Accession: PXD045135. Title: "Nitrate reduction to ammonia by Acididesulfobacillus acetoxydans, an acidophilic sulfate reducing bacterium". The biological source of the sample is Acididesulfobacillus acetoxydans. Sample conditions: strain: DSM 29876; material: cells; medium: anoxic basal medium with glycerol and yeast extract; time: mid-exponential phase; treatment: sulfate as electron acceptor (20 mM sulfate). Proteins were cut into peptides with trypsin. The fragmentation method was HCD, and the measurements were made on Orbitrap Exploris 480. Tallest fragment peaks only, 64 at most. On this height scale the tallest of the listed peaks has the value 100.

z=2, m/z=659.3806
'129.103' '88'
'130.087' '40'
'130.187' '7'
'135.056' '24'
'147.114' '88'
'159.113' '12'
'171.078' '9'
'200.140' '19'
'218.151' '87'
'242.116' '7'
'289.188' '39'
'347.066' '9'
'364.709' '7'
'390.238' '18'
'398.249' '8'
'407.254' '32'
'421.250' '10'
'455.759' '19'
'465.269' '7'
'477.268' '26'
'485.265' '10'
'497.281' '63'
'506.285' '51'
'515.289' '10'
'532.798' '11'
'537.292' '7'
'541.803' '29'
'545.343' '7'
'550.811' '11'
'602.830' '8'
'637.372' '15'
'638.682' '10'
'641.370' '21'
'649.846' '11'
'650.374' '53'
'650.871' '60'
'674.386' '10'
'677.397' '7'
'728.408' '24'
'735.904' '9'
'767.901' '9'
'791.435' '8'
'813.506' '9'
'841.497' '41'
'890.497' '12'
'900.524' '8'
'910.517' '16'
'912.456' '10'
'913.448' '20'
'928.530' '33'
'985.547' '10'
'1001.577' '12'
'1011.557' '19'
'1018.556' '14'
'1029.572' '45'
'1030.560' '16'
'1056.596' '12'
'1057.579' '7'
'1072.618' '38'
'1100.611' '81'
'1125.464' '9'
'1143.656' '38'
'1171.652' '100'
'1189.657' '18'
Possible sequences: {"LGTRVNSLSTAAK": "99%"}
Modified residues: none; Molecular formula: C55H100N18O19; Calculated monoisotopic mass: 1316.7412 Da; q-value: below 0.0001; Protein match: NADH-dependent phenylglyoxylate dehydrogenase subunit epsilon (DEACI_1343, A0A8S0X4C0); Protein positions: 74-86; Order taken from the database: L1-R4
Annotation: y1-H2O at 129.103, y1-NH3 at 130.087, y1 at 147.114, y2-H2O at 200.140, y2 at 218.151, y3 at 289.188, b7 2+ at 364.709, y4 at 390.238, b8 2+ at 421.250, b9-H2O 2+ at 455.759, y5 at 477.268, b10-H2O 2+ at 506.285, b10 2+ at 515.289, b11-H2O 2+ at 541.803, b11 2+ at 550.811, b6 at 641.370, prec-H2O 2+ at 650.374, prec-NH3 2+ at 650.871, b7 at 728.408, y8 at 791.435, b8 at 841.497, y9 at 890.497, b9-H2O at 910.517, b9 at 928.530, a10 at 1001.577, b10-H2O at 1011.557, b10 at 1029.572, a11 at 1072.618, b11 at 1100.611, a12 at 1143.656, b12 at 1171.652